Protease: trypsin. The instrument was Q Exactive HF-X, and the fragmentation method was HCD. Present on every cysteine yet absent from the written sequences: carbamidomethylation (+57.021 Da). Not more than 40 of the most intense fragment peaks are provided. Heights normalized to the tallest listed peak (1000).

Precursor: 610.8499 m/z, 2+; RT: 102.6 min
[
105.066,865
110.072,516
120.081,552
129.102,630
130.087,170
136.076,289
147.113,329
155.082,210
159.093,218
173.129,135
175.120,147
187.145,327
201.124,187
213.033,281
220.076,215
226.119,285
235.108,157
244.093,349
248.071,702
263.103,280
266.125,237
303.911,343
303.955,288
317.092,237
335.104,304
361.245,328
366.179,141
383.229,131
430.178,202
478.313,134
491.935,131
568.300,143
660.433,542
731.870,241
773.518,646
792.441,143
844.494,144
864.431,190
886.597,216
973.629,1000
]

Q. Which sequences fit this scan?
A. SCSLLSLVTIK
Probability: 0.99

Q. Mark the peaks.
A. {"y1-H2O": 129.102, "y1-NH3": 130.087, "y1": 147.113, "a2": 220.076, "b2": 248.071, "b3-H2O": 317.092, "b3": 335.104, "y3": 361.245, "b4-H2O": 430.178, "y9-H2O++": 478.313, "y6": 660.433, "y7": 773.518, "y8": 886.597, "y9": 973.629}

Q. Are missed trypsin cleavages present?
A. No missed sites.

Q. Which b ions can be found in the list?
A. b2 and b3.